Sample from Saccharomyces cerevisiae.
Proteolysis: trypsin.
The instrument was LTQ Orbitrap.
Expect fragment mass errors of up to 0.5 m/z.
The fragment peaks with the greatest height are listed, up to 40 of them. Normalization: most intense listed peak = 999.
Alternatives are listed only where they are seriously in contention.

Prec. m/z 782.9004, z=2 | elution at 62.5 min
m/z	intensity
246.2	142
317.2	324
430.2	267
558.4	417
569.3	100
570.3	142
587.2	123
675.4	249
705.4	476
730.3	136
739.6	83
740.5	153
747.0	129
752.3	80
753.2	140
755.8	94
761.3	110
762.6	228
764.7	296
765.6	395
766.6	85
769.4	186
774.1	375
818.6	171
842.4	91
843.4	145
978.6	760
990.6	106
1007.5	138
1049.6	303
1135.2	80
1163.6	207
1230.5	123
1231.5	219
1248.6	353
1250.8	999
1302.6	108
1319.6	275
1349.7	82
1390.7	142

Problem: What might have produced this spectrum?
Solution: NTVSNAC[+57.0215]LFQIAAR
Confidence: 99%

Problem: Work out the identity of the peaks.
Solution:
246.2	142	y(2)
317.2	324	y(3)
430.2	267	y(4)
558.4	417	y(5)
569.3	100	b(6)-H2O
570.3	142	b(6)-NH3
587.2	123	b(6)
675.4	249	y(12)++
705.4	476	y(6)
730.3	136	b(7)-NH3
739.6	83	unknown
740.5	153	unknown
747.0	129	unknown
752.3	80	unknown
753.2	140	unknown
755.8	94	unknown
761.3	110	unknown
762.6	228	unknown
764.7	296	unknown
765.6	395	unknown
766.6	85	unknown
769.4	186	unknown
774.1	375	precursor-H2O++
818.6	171	y(7)
842.4	91	b(8)-H2O
843.4	145	b(8)-NH3
978.6	760	y(8)
990.6	106	b(9)-NH3
1007.5	138	b(9)
1049.6	303	y(9)
1135.2	80	unknown
1163.6	207	y(10)
1230.5	123	unknown
1231.5	219	b(11)-NH3
1248.6	353	b(11)
1250.8	999	y(11)
1302.6	108	b(12)-NH3
1319.6	275	b(12)
1349.7	82	y(12)
1390.7	142	b(13)

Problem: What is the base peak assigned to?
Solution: Peak at m/z 1250.8, assigned y(11): the last 11 residues (SNACLFQIAAR), charge 1+.

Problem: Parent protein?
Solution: Mannan endo-1,6-alpha-mannosidase DFG5 (DFG5, Q05031), residues 188 to 201.